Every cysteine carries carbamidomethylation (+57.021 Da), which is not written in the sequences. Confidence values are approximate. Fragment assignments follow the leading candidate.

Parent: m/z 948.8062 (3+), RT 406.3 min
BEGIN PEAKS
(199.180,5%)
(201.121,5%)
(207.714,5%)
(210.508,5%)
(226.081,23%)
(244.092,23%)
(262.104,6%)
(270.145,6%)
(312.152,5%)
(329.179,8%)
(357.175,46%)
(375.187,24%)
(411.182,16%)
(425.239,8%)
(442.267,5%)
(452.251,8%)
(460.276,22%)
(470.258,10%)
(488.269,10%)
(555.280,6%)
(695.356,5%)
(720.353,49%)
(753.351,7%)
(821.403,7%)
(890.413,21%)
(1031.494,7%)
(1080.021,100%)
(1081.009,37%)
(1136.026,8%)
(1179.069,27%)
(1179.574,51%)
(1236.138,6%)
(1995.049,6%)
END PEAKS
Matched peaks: {"y18^2+": 1080.021, "y20^2+ isotope": 1179.574, "b4-18": 357.175, "y20^2+": 1179.069, "b4": 375.187, "b3-18": 244.092, "a5": 460.276, "y7": 890.413, "b5": 488.269, "b5-18": 470.258, "y6": 753.351, "y17^2+": 1031.494, "b3": 262.104, "int SL": 201.121}
Call: SSSLLPTPPSEEIQDFLIHTFSENR - very likely
Elemental formula: C126H194N32O43; Calculated mass: 2843.3978 Da; Precursor mass error: -0.3 ppm; Intensity explained: 62%; Backbone bonds with an ion: 7 of 24; Residues whose order the peaks leave open: P6-T7, P9-I18, T20-R25

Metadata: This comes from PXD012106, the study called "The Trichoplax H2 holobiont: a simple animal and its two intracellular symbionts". Sample species: Trichoplax sp. H2. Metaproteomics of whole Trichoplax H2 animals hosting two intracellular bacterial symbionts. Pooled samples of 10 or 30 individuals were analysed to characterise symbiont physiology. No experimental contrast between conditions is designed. The sample: material: whole animals. The sample was digested using trypsin. Instrument: Q Exactive (fragmentation by HCD).